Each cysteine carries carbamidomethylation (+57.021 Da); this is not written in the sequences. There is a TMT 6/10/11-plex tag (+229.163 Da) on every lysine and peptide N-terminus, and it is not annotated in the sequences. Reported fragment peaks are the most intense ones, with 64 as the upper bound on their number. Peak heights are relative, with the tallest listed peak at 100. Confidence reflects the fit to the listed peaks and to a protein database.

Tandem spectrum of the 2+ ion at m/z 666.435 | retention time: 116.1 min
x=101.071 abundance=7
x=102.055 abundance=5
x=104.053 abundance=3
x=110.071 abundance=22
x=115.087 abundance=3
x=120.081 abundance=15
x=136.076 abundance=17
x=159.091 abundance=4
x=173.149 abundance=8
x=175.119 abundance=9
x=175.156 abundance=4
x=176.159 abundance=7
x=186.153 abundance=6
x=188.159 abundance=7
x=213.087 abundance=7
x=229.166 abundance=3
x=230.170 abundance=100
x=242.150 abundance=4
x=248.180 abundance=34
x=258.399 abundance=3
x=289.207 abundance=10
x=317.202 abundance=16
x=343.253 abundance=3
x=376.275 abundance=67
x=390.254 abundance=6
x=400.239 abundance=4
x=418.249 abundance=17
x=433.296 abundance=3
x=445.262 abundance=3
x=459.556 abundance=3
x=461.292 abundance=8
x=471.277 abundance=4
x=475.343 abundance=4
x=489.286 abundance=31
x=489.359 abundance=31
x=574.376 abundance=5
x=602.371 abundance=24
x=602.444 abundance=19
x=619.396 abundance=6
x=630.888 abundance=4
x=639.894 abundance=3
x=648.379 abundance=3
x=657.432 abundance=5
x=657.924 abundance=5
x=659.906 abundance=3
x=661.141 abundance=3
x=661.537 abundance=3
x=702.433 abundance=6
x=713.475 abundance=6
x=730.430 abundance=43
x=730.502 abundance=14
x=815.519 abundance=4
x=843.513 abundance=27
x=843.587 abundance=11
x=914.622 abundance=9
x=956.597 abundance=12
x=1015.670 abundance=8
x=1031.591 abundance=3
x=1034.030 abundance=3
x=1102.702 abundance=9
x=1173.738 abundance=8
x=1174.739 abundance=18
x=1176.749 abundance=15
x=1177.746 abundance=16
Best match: STALQLLK
Reliability: firm, 99%
Mods: only the fixed ones
Formula: C55[13C]8H112N12[15N]2O16
Bonds covered: 7 of 7
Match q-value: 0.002
Organism: Mus musculus
Neutral mass: 1330.855 Da
Peptide ends: one end was not made by the enzyme
Residues the ladder does not order: none
Fragment ions:
- 376.28: y1
- 489.36: y2
- 602.44: y3
- 730.50: y4
- 843.59: y5
- 914.62: y6
- 1015.67: y7
- 317.20: b1
- 418.25: b2
- 489.29: b3
- 602.37: b4
- 730.43: b5
- 843.51: b6
- 956.60: b7
- 713.48: y4-NH3
- 400.24: b2-H2O
- 471.28: b3-H2O
- 289.21: a1
- 390.25: a2
- 461.29: a3
- 574.38: a4
- 702.43: a5
- 815.52: a6
- 657.43: precursor-H2O^2
- 657.92: precursor-NH3^2
- 242.15: internal-LQ
- 101.07: imm. Q
- 230.17: whole tag

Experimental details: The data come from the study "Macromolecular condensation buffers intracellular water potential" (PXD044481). This sample is of Mus musculus origin. Protease for the digest: trypsin. The fragmentation method was HCD, and the measurements were made on Q Exactive.